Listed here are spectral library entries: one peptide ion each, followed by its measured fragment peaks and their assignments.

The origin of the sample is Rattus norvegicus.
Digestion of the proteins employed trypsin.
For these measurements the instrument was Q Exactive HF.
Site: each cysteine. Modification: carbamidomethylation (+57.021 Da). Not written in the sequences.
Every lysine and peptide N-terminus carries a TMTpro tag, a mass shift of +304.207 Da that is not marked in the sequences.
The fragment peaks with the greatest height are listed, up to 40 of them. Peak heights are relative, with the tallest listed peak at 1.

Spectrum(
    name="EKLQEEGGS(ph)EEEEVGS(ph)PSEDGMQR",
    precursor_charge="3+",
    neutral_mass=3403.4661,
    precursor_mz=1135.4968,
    peak_mz=np.array([3305.490, 3287.474, 3225.521, 3207.512, 3189.497, 3070.406, 3053.395, 3050.392, 3033.380, 2290.137, 2065.018, 1935.981, 1806.935, 1478.826, 1365.785, 1273.548, 1236.742, 1107.700, 1082.544, 1045.433, 1037.529, 919.392, 839.449, 774.929, 606.264, 491.239, 490.325, 451.320, 366.139, 348.257, 305.214, 274.092, 230.170, 204.086, 186.076, 175.119, 168.065, 152.057, 138.055, 136.061]),
    h=np.array([0.27, 0.09, 0.22, 1.00, 0.35, 0.08, 0.15, 0.47, 0.17, 0.15, 0.22, 0.18, 0.14, 0.08, 0.17, 0.05, 0.12, 0.12, 0.06, 0.22, 0.06, 0.60, 0.08, 0.08, 0.06, 0.40, 0.07, 0.09, 0.17, 0.06, 0.06, 0.13, 0.12, 0.43, 0.11, 0.12, 0.18, 0.07, 0.52, 0.06]),
    ion=["", "", "", "", "", "", "", "", "", "", "b13-H3PO4", "b12-H3PO4", "b11-H3PO4", "", "b6", "y12-H3PO4", "b5", "b4", "b14-H3PO4++", "y10-H3PO4", "", "y8", "b10-H3PO4++", "b9-H3PO4++", "y5", "y4", "b3++", "", "", "", "whole tag", "", "", "", "", "y1", "", "", "", ""]
)
Certainty: very high

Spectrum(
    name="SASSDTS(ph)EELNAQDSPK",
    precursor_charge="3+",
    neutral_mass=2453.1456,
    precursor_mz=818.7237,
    peak_mz=np.array([2356.177, 2201.053, 2196.037, 1838.933, 1634.792, 1623.848, 1536.814, 1460.680, 1320.740, 1278.504, 1275.600, 1180.527, 1162.516, 1136.501, 1122.676, 1051.485, 1033.474, 1022.493, 1005.479, 1004.485, 949.527, 922.441, 904.432, 893.453, 878.487, 861.460, 853.423, 752.374, 750.430, 649.383, 637.350, 635.404, 550.314, 548.372, 463.284, 451.319, 388.287, 305.214, 230.170, 175.119]),
    h=np.array([0.21, 0.10, 0.18, 0.11, 0.10, 0.09, 0.21, 0.14, 0.10, 0.10, 0.13, 0.17, 0.73, 0.14, 0.28, 0.16, 0.30, 0.21, 0.21, 0.09, 0.11, 0.12, 0.13, 0.12, 0.15, 0.19, 0.13, 0.42, 0.40, 0.11, 0.11, 0.40, 0.09, 1.00, 0.09, 0.51, 0.19, 0.22, 0.15, 0.09]),
    ion=["", "", "", "", "", "", "", "", "", "b9", "", "b9-H3PO4", "", "", "", "b8-H3PO4", "", "", "", "", "y6", "b7-H3PO4", "", "", "y5", "y5-NH3", "b6", "b5", "y4", "", "b4", "y3", "b3", "y2", "b2", "y1", "", "whole tag", "", ""]
)
Certainty: very high

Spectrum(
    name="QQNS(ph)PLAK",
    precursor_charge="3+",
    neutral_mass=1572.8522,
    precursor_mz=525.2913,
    peak_mz=np.array([950.479, 926.539, 863.446, 813.453, 796.427, 768.432, 764.378, 744.395, 732.493, 727.369, 675.374, 665.310, 658.344, 645.424, 635.440, 578.358, 561.331, 551.328, 533.336, 522.357, 451.320, 450.299, 433.272, 405.277, 401.261, 398.213, 388.288, 322.241, 305.214, 280.165, 252.170, 236.103, 230.170, 211.144, 184.072, 183.149, 175.119, 167.081, 139.086, 120.081]),
    h=np.array([0.06, 0.06, 0.04, 0.28, 0.13, 0.08, 0.11, 0.64, 0.17, 0.17, 0.50, 0.07, 0.06, 0.08, 0.30, 0.09, 0.31, 0.06, 0.05, 1.00, 0.57, 0.05, 0.39, 0.05, 0.04, 0.04, 0.07, 0.04, 0.16, 0.17, 0.06, 0.05, 0.10, 0.05, 0.04, 0.19, 0.06, 0.22, 0.13, 0.05]),
    ion=["", "", "", "", "", "", "", "b4-H3PO4", "y4", "", "b3", "", "b3-NH3", "", "y3", "", "b2", "", "a2", "y2", "y1", "", "b1", "a1", "y5-H3PO4++", "", "", "", "whole tag", "", "", "", "", "internal-PL", "", "internal-PL-CO", "", "", "", ""]
)
Certainty: very high